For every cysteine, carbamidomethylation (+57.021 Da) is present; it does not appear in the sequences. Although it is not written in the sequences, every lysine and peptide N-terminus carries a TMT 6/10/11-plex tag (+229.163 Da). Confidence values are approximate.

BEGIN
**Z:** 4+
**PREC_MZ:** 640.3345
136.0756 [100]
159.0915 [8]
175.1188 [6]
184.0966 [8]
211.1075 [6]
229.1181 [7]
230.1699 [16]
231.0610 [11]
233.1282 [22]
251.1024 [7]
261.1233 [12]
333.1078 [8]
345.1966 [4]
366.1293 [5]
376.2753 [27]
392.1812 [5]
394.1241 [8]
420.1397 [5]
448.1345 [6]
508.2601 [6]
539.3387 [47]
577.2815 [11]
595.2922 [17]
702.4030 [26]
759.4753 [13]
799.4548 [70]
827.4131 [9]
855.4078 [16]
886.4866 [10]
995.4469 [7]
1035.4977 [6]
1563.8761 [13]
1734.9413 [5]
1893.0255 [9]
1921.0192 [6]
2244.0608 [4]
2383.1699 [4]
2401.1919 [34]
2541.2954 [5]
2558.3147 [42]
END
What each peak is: 175.12 is y1 +R | 995.45 is y8 | 1563.88 is b7 | 1734.94 is b10 +GGG | 1921.02 is b11 +W | 1893.03 is a11 | 2558.31 is prec | 136.08 is Imm-Y | 159.09 is Imm-W | 230.17 is intact tag
Best candidate: KQCSKEDGGGWWYNR, good, 90%
Chemical formula: C105[13C]12H175N28[15N]3O31S; Monoisotopic mass: 2557.3105 Da; Error: -0.6 ppm; Cleavages seen: 4 of 14; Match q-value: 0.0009; Source protein: Fibrinogen beta chain (FGB, P02675); Protein positions: 422-436; Taxon: Homo sapiens; Residues whose order the peaks leave open: K1-D7, W12-N14

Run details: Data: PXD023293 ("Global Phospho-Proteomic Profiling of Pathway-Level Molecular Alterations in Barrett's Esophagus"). The material is from Homo sapiens. The sample: material: esophageal biopsy; multiplexed: Barrett's esophagus, paired adjacent normal and non-Barrett's control biopsies. Proteins were proteolysed with trypsin. Run on Q Exactive HF-X. Multiply charged fragments may be listed at their singly charged m/z, since the data were charge-deconvoluted.